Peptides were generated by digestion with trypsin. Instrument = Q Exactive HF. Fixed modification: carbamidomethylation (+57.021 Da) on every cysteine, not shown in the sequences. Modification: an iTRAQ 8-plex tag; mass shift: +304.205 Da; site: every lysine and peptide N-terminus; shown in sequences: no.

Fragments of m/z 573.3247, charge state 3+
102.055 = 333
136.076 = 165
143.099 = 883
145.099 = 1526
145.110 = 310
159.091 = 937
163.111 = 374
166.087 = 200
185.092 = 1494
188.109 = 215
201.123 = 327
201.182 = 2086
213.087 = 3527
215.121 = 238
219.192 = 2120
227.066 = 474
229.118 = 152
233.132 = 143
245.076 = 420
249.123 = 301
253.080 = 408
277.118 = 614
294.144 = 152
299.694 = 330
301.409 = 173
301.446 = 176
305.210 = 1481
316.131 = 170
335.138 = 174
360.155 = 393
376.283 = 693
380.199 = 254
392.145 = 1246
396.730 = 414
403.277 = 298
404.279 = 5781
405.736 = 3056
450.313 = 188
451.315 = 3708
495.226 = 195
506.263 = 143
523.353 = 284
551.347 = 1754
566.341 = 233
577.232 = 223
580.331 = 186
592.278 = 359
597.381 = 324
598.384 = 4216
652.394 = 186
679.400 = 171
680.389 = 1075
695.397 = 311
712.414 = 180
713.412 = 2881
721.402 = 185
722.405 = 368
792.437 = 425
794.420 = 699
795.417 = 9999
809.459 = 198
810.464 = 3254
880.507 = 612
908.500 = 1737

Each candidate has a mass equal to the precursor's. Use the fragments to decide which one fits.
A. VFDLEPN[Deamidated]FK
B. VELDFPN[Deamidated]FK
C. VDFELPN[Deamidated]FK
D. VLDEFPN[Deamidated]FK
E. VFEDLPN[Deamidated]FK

E - VFEDLPN[Deamidated]FK. Matched b and y ions: 9 for A, 8 for B, 9 for C, 8 for D and 11 for E.

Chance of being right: 0.99
Fragment ions:
102.055 immonium E
185.092 internal PN[Deamidated]-CO
201.123 internal DL-CO
213.087 internal PN[Deamidated]
227.066 internal ED-H2O
229.118 internal DL
245.076 internal ED
249.123 internal FE-CO
277.118 internal FE
299.694 y2 2+
305.210 tag ion
360.155 internal PN[Deamidated]F
376.283 a1
392.145 internal FED
404.279 b1
405.736 y4 2+
451.315 y1
523.353 a2
551.347 b2
598.384 y2
652.394 a3
680.389 b3
695.397 y3-H2O
713.412 y3
795.417 b4
810.464 y4
880.507 a5
908.500 b5